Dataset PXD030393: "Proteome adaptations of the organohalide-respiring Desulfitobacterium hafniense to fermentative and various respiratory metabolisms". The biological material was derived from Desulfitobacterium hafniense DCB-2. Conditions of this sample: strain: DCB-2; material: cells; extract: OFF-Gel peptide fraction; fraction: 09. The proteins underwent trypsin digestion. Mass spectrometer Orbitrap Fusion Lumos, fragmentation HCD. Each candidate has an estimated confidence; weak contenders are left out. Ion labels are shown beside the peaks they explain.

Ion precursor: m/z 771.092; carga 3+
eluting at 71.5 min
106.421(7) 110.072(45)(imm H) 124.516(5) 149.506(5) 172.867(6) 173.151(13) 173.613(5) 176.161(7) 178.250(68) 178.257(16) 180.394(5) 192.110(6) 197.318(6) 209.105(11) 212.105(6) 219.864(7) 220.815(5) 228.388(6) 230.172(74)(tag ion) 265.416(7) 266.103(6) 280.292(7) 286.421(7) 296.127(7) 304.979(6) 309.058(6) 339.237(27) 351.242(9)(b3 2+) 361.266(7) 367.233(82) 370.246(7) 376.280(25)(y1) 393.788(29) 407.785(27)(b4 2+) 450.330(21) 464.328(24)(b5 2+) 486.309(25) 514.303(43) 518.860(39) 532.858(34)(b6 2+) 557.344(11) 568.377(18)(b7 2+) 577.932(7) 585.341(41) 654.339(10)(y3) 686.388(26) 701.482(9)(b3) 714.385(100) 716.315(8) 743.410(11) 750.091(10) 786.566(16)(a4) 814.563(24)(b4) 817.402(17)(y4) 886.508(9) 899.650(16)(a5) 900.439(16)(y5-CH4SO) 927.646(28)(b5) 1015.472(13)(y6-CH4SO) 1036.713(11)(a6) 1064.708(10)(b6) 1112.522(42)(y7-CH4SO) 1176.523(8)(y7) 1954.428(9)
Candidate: [TMT6plex]-K[TMT6plex]GGLLHAPDM[Oxidation]YM[Dioxidation]DK[TMT6plex]
Conf.: favoured
Close rivals: [TMT6plex]-K[TMT6plex]GGLLHAP[Oxidation]DMYM[Dioxidation]DK[TMT6plex] - outside chance
From protein: Fructose-1,6-bisphosphatase (Dhaf_4837, B8FZ80)
Protein positions: 115-128
Measured neutral mass: 2310.254 Da